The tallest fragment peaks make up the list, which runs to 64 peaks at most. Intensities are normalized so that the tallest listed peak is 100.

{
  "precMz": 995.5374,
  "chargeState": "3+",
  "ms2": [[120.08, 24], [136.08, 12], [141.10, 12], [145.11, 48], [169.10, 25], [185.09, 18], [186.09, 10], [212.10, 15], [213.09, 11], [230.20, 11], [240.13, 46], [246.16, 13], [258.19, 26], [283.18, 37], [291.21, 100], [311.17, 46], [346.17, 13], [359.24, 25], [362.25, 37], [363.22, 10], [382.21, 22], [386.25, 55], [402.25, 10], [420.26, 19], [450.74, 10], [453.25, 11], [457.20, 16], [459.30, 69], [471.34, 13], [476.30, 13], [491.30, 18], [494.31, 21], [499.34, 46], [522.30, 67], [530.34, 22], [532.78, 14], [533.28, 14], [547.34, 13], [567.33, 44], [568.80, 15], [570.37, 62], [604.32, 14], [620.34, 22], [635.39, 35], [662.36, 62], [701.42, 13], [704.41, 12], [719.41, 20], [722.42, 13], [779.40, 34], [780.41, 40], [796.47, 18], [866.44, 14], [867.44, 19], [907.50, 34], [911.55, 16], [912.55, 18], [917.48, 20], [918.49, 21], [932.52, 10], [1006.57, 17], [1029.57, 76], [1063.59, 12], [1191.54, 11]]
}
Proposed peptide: (itraq4)-AFLADPSAFAAAAPAAAATTAAPAAAAAPAK(itraq4) (prob. 0.90)
Modified residues: an iTRAQ 4-plex tag on the N-terminus and an iTRAQ 4-plex tag on K31
Elemental formula: C130[13C]6H214N34[15N]2O39
Explained intensity: 36%
Cleavages seen: 10 of 30
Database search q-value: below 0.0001
Source protein: Large ribosomal subunit protein uL10 (Rplp0, P14869)
Residues: 267-297
Species: Mus musculus
Neutral mass: 2983.590 Da
Residues the ladder does not order: A1-F2, P6-A8, F9-A22, P23-A27
Fragment assignments: 120.08 F immonium; 145.11 tag ion; 240.13 internal AAP; 291.21 y1; 311.17 internal AAAP; 362.25 y2; 363.22 b2; 382.21 internal PAAAA; 453.25 internal PAAAAA; 459.30 y3; 476.30 b3; 530.34 y4; 547.34 b4; 662.36 b5; 911.55 y9; 912.55 y9 M+1; 917.48 b8; 918.49 b8 M+1

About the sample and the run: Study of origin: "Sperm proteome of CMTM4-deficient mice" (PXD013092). The analysed material came from Mus musculus. The sample: material: sperm; itraq mix: Cmtm4 knockout and wild type. Protease used: trypsin. Acquisition instrument: Q Exactive.